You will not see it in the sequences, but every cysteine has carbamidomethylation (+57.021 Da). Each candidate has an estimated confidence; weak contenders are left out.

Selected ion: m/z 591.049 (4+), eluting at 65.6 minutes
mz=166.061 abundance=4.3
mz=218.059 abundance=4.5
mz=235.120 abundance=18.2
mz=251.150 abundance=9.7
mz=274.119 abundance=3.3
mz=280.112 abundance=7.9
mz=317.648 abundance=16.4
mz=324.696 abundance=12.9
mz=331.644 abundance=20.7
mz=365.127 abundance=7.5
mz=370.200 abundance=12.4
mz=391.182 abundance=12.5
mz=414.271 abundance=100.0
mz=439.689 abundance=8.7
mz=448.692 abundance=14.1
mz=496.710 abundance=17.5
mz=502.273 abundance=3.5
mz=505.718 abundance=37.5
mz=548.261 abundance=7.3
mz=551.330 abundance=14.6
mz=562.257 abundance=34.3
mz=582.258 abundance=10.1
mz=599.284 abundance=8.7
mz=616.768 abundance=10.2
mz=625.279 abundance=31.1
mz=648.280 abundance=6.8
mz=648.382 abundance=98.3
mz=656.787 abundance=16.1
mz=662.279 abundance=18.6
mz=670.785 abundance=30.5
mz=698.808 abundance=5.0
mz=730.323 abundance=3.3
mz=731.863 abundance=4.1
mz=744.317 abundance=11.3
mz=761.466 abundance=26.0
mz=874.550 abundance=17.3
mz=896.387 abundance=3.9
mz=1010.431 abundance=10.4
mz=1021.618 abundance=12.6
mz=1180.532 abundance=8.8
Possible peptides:
#1 HIHNCFSNLGCFLLPHPGLK (prob. 0.99)
Chemical formula: C107H161N31O26S2; Theoretical neutral mass: 2360.1670 Da; Intensity explained: 80%; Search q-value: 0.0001; Protein match: Atlastin-2 (Atl2, Q6PA06); Residues: 283-302; Taxon: Mus musculus; Order not fixed by the main ion series: H1-I2, H3-C5, F6-S7, P17-K20
Peak assignments:
mz=166.061 abundance=4.3 ann=?
mz=218.059 abundance=4.5 ann=int(GC)
mz=235.120 abundance=18.2 ann=int(PH)
mz=251.150 abundance=9.7 ann=b_2+
mz=274.119 abundance=3.3 ann=?
mz=280.112 abundance=7.9 ann=?
mz=317.648 abundance=16.4 ann=?
mz=324.696 abundance=12.9 ann=y_6++
mz=331.644 abundance=20.7 ann=b_5++
mz=365.127 abundance=7.5 ann=int(GCF)
mz=370.200 abundance=12.4 ann=b_3-H2O+
mz=391.182 abundance=12.5 ann=?
mz=414.271 abundance=100.0 ann=y_4+
mz=439.689 abundance=8.7 ann=b_7-H2O++
mz=448.692 abundance=14.1 ann=b_7++
mz=496.710 abundance=17.5 ann=b_8-H2O++
mz=502.273 abundance=3.5 ann=?
mz=505.718 abundance=37.5 ann=b_8++
mz=548.261 abundance=7.3 ann=?
mz=551.330 abundance=14.6 ann=y_5+
mz=562.257 abundance=34.3 ann=b_9++
mz=582.258 abundance=10.1 ann=b_10-NH3++
mz=599.284 abundance=8.7 ann=?
mz=616.768 abundance=10.2 ann=?
mz=625.279 abundance=31.1 ann=?
mz=648.280 abundance=6.8 ann=?
mz=648.382 abundance=98.3 ann=y_6+
mz=656.787 abundance=16.1 ann=?
mz=662.279 abundance=18.6 ann=b_5+
mz=670.785 abundance=30.5 ann=b_11++
mz=698.808 abundance=5.0 ann=?
mz=730.323 abundance=3.3 ann=?
mz=731.863 abundance=4.1 ann=?
mz=744.317 abundance=11.3 ann=b_12++
mz=761.466 abundance=26.0 ann=y_7+
mz=874.550 abundance=17.3 ann=y_8+
mz=896.387 abundance=3.9 ann=b_7+
mz=1010.431 abundance=10.4 ann=b_8+
mz=1021.618 abundance=12.6 ann=y_9+
mz=1180.532 abundance=8.8 ann=b_10+

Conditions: The analysed material came from Mus musculus. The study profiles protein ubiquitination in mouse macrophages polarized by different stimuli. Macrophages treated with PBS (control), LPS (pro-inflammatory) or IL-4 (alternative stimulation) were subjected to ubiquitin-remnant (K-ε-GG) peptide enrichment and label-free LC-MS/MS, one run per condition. Experimental condition: material: macrophages; treatment: interleukin-4; extract: K-ε-GG ubiquitin remnant peptide enrichment. Enzyme used for proteolysis: trypsin. MS2 spectra: HCD, acquired on Q Exactive.